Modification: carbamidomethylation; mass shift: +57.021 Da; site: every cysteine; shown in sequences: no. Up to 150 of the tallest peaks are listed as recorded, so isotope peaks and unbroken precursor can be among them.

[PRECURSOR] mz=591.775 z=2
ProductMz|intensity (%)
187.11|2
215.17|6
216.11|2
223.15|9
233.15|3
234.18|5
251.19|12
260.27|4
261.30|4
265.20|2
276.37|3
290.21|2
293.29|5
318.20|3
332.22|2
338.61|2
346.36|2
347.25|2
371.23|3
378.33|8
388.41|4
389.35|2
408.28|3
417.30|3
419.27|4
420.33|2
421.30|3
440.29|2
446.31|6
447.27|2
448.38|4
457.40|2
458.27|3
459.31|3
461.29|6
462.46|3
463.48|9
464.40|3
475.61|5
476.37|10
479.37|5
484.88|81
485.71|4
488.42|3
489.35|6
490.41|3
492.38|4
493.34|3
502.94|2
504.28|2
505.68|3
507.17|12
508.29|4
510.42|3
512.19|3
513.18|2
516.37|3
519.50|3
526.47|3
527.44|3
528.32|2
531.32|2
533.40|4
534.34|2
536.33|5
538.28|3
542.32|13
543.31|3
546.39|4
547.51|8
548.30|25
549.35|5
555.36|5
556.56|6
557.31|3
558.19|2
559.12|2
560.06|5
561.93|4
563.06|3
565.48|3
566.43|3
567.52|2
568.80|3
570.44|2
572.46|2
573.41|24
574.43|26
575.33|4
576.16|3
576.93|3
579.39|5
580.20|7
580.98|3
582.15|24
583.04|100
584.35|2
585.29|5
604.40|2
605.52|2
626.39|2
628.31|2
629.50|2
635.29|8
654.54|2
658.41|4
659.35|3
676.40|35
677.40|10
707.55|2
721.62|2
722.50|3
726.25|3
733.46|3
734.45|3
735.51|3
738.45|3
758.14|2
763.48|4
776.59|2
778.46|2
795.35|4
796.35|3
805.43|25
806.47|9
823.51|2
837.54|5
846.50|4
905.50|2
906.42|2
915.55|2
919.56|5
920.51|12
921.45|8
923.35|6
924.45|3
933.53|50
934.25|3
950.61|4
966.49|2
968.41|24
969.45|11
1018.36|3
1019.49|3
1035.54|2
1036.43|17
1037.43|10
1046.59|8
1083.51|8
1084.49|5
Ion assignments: y2 260.27 | y4 548.30 | y5 676.40 | y6 805.43 | y7 968.41 | y7^2+ 484.88 | y8 1083.51 | y8^2+ 542.32 | b2 215.17 | b4 507.17 | b5 635.29 | b6 795.35 | b7 923.35 | b8 1036.43 | y4-NH3 531.32 | a2 187.11 | p-H2O^2+ 583.04 | b4 isotope 508.29 | y4 isotope 549.35 | y5 isotope 677.40 | y6 isotope 806.47 | b7 isotope 924.45 | y7 isotope 969.45 | b8 isotope 1037.43 | y8 isotope 1084.49
Best candidate: VDYEQCQIK
Confidence in the match: 0.99
Theoretical neutral mass: 1181.5387 Da
Intensity explained: 43%
Stretches of unproven order: none

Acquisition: This sample is of Magallana gigas origin. The sample: material: gill mitochondria; extract: phosphoprotein-enriched mitochondrial proteins. Peptides were generated by digestion with trypsin. Expect fragment mass errors of up to 0.5 m/z.